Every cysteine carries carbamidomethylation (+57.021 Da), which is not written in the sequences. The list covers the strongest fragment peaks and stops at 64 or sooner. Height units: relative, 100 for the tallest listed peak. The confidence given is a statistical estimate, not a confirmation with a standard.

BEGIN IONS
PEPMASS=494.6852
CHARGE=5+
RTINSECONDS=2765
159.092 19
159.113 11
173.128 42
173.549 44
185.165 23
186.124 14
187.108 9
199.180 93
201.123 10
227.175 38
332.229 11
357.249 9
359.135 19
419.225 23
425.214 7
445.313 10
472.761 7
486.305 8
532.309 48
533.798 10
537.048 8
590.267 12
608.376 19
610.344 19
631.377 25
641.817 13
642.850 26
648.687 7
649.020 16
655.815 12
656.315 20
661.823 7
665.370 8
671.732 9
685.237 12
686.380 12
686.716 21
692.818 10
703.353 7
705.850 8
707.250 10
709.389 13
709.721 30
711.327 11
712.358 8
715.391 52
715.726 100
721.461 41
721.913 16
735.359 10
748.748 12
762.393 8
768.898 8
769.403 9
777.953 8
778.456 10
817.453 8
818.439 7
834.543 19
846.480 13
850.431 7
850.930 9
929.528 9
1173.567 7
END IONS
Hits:
  LLVSLDHHIIENNHILYLGKK (near certain)
Modified residues: none; Molecular formula: C114H185N31O30; Precursor error: -0.3 ppm; Share of listed intensity explained: 44%; Backbone bonds with an ion: 13 of 20; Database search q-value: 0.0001; Species: Mus musculus; Measured neutral mass: 2468.390 Da
Peak assignments: 332.23 y3, 445.31 y4, 608.38 y5, 721.46 y6, 834.54 y7, 486.31 y8^2+, 777.95 y13^2+, 846.48 y14^2+, 610.34 y15^3+, 648.69 y16^3+, 686.38 y17^3+, 715.39 y18^3+, 227.18 b2, 818.44 b14^2+, 199.18 a2, 649.02 y16^3+ isotope, 686.72 y17^3+ isotope, 715.73 y18^3+ isotope, 778.46 y13^2+ isotope

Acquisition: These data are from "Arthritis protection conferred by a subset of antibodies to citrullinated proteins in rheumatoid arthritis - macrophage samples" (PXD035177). Sample: Mus musculus. LPS-stimulated macrophage membrane/cytosolic protein extract immunoprecipitated with biotinylated antibodies on streptavidin beads; DTT/iodoacetamide, trypsin digestion, C18 desalting; nanoLC C18 50 cm, 80 min gradient, Orbitrap Fusion Lumos. Sample conditions: material: macrophage protein extract; treatment: LPS stimulation overnight; dose: 500 ng/ml LPS; extract: immunoprecipitation with biotinylated monoclonal antibody. Proteolysis: trypsin. Fragmentation was carried out by HCD, with Orbitrap Fusion Lumos as the instrument.